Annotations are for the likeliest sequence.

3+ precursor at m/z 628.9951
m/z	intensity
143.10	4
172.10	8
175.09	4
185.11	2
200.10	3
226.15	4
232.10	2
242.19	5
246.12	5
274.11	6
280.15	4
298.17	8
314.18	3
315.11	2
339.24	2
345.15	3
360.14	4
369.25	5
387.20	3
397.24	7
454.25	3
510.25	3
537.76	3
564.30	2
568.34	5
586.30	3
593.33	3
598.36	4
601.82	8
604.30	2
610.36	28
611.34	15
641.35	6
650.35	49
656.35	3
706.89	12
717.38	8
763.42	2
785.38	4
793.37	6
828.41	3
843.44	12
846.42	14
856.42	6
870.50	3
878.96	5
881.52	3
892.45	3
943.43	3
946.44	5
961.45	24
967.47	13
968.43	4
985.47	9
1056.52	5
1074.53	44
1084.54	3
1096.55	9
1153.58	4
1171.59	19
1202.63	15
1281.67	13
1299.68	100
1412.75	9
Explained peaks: [(200.10, "b(2)"), (360.14, "b(3)"), (387.20, "C[+57.0215]LL internal"), (454.25, "b(8)-NH3^2+"), (586.30, "b(5)"), (601.82, "y(10)^2+"), (604.30, "y(5)"), (641.35, "b(11)^2+"), (650.35, "y(11)^2+"), (706.89, "y(12)^2+"), (717.38, "y(6)"), (763.42, "y(13)^2+"), (828.41, "y(7)-H2O"), (843.44, "y(14)^2+"), (846.42, "y(7)"), (878.96, "y(15)^2+"), (943.43, "y(8)-H2O"), (961.45, "y(8)"), (1056.52, "y(9)-H2O"), (1074.53, "y(9)"), (1202.63, "y(10)"), (1281.67, "b(11)"), (1299.68, "y(11)"), (1412.75, "y(12)")]
Match: [+57.0215]-AAC[+57.0215]LLPKLDELRDEGK
Reliability: 0.85
Other possibilities: none of these - 0.15
PTMs: carbamidomethylation on the N-terminus and carbamidomethylation on C3
Formula: C80H137N23O27S
Monoisotopic mass: 1883.9775 Da
Protein: Albumin (ALB, P02768)
Protein's organism: Homo sapiens
Observed mass: 1883.963 Da

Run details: Material from Homo sapiens was analysed. Sample details: material: skin tissue, formalin-fixed paraffin-embedded, laser-capture microdissected; clinical group: cutaneous squamous cell carcinoma tumor. Proteins were cut into peptides with trypsin. For these measurements the instrument was LTQ Orbitrap.